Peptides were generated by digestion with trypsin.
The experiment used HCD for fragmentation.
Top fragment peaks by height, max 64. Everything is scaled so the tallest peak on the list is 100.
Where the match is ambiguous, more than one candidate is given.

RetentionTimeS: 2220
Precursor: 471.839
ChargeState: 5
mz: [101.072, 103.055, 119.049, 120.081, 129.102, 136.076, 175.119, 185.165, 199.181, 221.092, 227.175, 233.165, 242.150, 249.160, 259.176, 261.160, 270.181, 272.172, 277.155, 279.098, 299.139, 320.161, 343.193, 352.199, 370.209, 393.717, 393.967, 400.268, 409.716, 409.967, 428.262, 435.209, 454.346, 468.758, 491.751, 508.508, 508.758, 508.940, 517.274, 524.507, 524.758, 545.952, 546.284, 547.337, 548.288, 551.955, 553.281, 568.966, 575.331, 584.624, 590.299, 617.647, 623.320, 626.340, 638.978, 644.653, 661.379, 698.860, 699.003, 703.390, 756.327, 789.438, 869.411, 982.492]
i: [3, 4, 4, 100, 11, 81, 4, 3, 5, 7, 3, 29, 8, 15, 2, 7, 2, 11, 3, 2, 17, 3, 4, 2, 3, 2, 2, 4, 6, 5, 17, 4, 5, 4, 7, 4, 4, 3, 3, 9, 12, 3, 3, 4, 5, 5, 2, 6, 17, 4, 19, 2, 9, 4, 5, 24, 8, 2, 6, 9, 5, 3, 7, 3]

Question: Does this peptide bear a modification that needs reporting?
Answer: Yes, report oxidation on M9.

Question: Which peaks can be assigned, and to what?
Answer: y_1 +R at 175.12 | y_2 +P at 272.17 | y_3 +K at 400.27 | y_4 +F at 547.34 | y_5 +N at 661.38 | y_6 +Q at 789.44 | y_7(2+) +F at 468.76 | y_11(2+) at 698.86 | y_12(3+) +K at 508.94 | y_13(3+) +E at 551.96 | y_14(3+) +D at 590.30 | y_15(3+) +Y at 644.65 | y_16(3+) +Y at 699.00 | b_2 +FL at 261.16 | a_2 at 233.17 | LY-CO internal at 249.16 | LY internal at 277.16 | YD internal at 279.10 | imm. Q at 101.07 | imm. F at 120.08 | imm. Y at 136.08

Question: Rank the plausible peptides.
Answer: FLYYDEKKM[Oxidation]ANFQNFKPR
Probability correct: 0.99

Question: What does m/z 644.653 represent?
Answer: The peak at m/z 644.653 comes from y_15(3+), that is, the last 15 residues (YDEKKMANFQNFKPR), charge 3+.

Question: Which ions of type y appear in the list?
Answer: y1, y2, y3, y4, y5, y6, y7, y11, y12, y13, y14, y15 and y16.